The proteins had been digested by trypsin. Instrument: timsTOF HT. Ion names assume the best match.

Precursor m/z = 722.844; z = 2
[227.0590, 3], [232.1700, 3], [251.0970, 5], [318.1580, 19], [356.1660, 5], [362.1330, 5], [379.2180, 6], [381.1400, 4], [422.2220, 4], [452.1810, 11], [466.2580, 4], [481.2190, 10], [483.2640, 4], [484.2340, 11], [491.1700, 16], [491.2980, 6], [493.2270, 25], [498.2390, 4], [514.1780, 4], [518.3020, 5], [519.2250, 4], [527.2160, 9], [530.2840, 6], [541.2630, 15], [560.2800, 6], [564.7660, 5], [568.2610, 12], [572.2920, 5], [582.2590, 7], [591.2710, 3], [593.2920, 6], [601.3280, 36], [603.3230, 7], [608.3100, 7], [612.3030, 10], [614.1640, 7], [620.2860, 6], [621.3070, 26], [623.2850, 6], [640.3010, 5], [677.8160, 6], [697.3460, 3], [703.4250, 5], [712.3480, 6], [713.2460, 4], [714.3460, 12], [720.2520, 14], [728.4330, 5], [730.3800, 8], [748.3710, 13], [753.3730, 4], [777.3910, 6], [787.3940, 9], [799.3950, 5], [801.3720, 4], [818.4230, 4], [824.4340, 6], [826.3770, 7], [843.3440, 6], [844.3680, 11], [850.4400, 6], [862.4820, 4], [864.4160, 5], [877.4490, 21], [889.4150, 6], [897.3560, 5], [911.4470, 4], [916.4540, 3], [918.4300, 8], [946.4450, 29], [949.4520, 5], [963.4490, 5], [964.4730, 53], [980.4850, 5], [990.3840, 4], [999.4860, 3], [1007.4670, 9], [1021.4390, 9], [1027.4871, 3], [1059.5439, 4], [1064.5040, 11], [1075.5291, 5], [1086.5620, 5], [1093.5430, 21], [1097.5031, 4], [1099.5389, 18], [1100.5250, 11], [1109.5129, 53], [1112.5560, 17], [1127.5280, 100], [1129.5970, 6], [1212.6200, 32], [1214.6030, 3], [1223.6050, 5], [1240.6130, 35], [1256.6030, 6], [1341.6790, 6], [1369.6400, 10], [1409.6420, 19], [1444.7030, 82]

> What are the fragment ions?
568.2610: y5; 844.3680: y7 +FE; 1214.6030: y10 +KEL; 601.3280: b5; 964.4730: b8 +FES; 1127.5280: b9 +Y; 1240.6130: b10 +I; 1369.6400: b11 +E; 826.3770: y7-H2O; 730.3800: b6-H2O; 946.4450: b8-H2O; 1109.5129: b9-H2O; 1223.6050: b10-NH3; 612.3030: b10-NH3++; 1099.5389: a9; 1212.6200: a10; 714.3460: prec-NH3++; 493.2270: internal ESYI; 518.3020: internal KELF; 527.2160: internal FESY

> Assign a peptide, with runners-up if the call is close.
TEKELFESYIEG 99%

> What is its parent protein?
Prothrombin (F2, Q19AZ8), residues 352 to 363 (other genes whose proteins hold it: 11).

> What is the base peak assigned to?
The identity of the m/z 1127.5280 peak is b9: the first 9 residues (TEKELFESY), charge 1+.

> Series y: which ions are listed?
y5, y7 and y10.

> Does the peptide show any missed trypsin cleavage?
The enzyme failed to cut after K3, giving a count of 1.